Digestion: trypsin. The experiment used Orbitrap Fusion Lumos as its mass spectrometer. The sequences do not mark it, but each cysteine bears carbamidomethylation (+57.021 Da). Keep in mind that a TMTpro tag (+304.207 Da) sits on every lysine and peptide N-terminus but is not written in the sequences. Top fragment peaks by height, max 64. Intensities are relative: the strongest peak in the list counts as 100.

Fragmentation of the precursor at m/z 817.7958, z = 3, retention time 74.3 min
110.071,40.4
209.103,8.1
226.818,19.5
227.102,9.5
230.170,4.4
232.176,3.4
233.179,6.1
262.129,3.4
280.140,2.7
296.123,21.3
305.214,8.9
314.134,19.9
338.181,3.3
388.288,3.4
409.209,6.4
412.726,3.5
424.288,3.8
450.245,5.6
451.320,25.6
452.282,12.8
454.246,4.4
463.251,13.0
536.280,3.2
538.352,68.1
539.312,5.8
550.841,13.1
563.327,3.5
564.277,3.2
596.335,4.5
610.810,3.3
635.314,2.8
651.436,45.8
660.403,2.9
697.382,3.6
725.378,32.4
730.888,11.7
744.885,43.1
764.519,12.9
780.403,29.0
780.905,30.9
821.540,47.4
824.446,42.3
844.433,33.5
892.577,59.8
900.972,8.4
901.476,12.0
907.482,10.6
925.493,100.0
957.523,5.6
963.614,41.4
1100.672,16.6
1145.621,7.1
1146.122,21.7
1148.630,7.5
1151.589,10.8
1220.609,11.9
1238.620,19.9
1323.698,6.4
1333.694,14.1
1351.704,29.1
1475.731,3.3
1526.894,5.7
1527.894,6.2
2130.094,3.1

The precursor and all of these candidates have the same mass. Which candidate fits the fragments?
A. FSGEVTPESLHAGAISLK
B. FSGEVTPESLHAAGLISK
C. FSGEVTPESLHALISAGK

Answer: B

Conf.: confident, 99%
Peaks accounted for:
H immonium: 110.071
HA internal: 209.103
PE internal: 227.102
HAA internal: 280.140
PES-18 internal: 296.123
cleaved tag: 305.214
PES internal: 314.134
SLH internal: 338.181
a1: 424.288
y1: 451.320
b1: 452.282
y2: 538.352
b2: 539.312
y8^2+: 550.841
PESLH internal: 564.277
b3: 596.335
PESLHA internal: 635.314
y3: 651.436
a4: 697.382
b4: 725.378
b11^2+: 744.885
y4: 764.519
b12^2+: 780.403
b12^2+ iso1: 780.905
y5: 821.540
b5: 824.446
b14^2+: 844.433
y6: 892.577
b15^2+: 900.972
b15^2+ iso1: 901.476
b6-18: 907.482
b6: 925.493
b16^2+: 957.523
y7: 963.614
y8: 1100.672
b8: 1151.589
b9-18: 1220.609
b9: 1238.620
b10-18: 1333.694
b10: 1351.704
y12: 1526.894
y12 iso1: 1527.894